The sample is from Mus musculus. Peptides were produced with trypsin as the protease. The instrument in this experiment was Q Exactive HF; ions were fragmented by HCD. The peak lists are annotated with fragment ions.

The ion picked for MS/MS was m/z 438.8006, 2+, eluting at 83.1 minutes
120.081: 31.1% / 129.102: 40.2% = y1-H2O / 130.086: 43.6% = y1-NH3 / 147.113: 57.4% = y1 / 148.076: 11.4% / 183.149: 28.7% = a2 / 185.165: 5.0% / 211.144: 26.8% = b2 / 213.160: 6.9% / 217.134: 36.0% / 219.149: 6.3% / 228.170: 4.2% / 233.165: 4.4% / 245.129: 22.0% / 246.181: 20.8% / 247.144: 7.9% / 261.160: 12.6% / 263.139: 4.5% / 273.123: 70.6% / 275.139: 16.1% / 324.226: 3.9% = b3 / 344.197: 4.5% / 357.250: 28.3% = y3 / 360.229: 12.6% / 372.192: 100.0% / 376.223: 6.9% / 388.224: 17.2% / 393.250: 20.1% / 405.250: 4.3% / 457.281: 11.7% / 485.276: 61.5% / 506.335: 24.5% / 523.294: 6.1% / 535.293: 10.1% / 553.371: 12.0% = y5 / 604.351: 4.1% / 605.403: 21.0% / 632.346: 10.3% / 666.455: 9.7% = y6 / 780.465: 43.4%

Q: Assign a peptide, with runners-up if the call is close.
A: PIIPVPLK
Estimated confidence: 0.95

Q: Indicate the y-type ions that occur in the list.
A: y1, y3, y5 and y6.